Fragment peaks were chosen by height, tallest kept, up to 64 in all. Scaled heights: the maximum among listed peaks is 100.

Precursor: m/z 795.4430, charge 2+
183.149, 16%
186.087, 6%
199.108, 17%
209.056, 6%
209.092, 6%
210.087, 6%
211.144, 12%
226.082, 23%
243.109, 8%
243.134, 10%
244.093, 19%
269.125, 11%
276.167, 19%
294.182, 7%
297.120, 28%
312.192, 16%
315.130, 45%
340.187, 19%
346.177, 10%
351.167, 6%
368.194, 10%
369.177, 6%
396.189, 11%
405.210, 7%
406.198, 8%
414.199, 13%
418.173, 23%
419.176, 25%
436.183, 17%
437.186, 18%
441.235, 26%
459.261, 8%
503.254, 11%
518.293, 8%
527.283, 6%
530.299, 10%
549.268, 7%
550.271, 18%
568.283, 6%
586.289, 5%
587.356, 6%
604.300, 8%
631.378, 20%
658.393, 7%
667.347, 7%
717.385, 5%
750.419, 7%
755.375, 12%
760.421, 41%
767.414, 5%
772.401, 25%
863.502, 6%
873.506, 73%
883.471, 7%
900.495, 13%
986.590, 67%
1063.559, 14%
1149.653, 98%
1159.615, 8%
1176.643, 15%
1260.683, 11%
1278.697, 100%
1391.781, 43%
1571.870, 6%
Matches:
1. TPIEYLIELLETR (confidence 0.99)
Calculated monoisotopic mass: 1588.8712 Da; Precursor mass error: +0.1 ppm; Share of listed intensity explained: 57%; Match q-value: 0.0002; Protein's organism: Saccharomyces cerevisiae; Precursor neutral mass: 1588.871 Da; Order not fixed by the main ion series: T1-P2, T12-R13
Peak assignments: 183.149 [int. PI-28], 199.108 [b2], 211.144 [int. PI], 243.134 [int. IE], 276.167 [y2], 294.182 [b3-18], 312.192 [b3], 340.187 [int. PIE], 405.210 [y3], 406.198 [int. IEY], 441.235 [b4], 503.254 [int. PIEY], 518.293 [y4], 586.289 [b5-18], 604.300 [b5], 631.378 [y5], 717.385 [b6], 760.421 [y6], 873.506 [y7], 986.590 [y8], 1149.653 [y9], 1260.683 [y10-18], 1278.697 [y10], 1391.781 [y11]

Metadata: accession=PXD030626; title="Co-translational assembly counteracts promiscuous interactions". Sample source (organism): Saccharomyces cerevisiae. Experimental condition: material: affinity pull-down eluate. Digestion enzyme: trypsin. The peptides were measured on Orbitrap Fusion Lumos. Multiply charged fragments may be listed at their singly charged m/z, since the data were charge-deconvoluted.